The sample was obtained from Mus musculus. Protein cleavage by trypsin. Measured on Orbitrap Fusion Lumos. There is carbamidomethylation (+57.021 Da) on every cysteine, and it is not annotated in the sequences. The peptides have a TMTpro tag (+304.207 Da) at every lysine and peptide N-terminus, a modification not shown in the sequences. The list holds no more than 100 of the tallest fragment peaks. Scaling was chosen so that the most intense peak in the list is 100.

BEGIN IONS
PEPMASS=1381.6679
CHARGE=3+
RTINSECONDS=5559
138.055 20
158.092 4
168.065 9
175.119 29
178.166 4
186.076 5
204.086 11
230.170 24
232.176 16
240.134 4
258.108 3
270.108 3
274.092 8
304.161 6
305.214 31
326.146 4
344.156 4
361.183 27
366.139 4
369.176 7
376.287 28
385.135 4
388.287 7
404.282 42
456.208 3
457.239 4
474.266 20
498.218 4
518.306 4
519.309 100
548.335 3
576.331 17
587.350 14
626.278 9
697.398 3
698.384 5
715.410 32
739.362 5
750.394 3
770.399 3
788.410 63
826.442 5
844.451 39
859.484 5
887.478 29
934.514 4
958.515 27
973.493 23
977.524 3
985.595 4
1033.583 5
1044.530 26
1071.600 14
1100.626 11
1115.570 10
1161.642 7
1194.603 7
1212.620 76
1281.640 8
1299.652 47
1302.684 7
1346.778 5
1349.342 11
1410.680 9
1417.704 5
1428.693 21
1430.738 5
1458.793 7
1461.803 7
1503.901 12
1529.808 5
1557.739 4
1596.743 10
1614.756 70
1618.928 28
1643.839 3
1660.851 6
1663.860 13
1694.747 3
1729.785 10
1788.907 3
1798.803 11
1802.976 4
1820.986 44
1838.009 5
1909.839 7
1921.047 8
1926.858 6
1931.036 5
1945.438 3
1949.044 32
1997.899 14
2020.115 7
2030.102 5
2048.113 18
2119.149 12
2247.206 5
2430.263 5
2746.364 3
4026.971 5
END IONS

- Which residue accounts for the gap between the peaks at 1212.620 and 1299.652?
  Delta = 87.032; match: serine (S) (residue mass 87.032).

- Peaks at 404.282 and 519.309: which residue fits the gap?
  The two peaks differ by 115.027; this matches aspartate (D), residue mass 115.027.

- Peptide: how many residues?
  33 residues in total.

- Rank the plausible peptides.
  1) VDGPDVALKDSDQVAQS(+79.97)DGEESPAAEEQLLGER [99%]

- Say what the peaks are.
  158.092 (y1-NH3), 175.119 (y1), 240.134 (int. PAA), 258.108 (int. EQ), 270.108 (int. DGP), 304.161 (y2), 305.214 (cleaved tag), 344.156 (y3-NH3), 361.183 (y3), 369.176 (int. GPDV), 376.287 (a1), 385.135 (int. DGPD), 404.282 (b1), 457.239 (y4-NH3), 474.266 (y4), 498.218 (int. PAAEE), 519.309 (b2), 548.335 (a3), 576.331 (b3), 587.350 (y5), 626.278 (int. PAAEEQ), 697.398 (y6-H2O), 698.384 (y6-NH3), 715.410 (y6), 750.394 (int. KDSD), 770.399 (b5-H2O), 788.410 (b5), 826.442 (y7-H2O), 844.451 (y7), 859.484 (a6), 887.478 (b6), 958.515 (b7), 973.493 (y8), 1044.530 (y9), 1071.600 (b8), 1115.570 (y10), 1194.603 (y11-H2O), 1212.620 (y11), 1281.640 (y12-H2O), 1299.652 (y12), 1410.680 (y13-H2O), 1428.693 (y13), 1503.901 (b9), 1557.739 (y14), 1596.743 (y15-H2O), 1614.756 (y15), 1618.928 (b10), 1729.785 (y16), 1798.803 (y17-H3PO4), 1802.976 (b12-H2O), 1820.986 (b12), 1921.047 (a13), 1926.858 (y18-H3PO4), 1931.036 (b13-H2O), 1949.044 (b13), 1997.899 (y19-H3PO4), 2020.115 (a14), 2030.102 (b14-H2O), 2048.113 (b14), 2119.149 (b15), 2247.206 (b16), 2746.364 (b21-H3PO4)

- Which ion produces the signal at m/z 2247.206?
  The peak at m/z 2247.206 comes from b16, that is, the first 16 residues (VDGPDVALKDSDQVAQ), charge 1+.

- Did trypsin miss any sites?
  The number of missed sites is 1: after K9.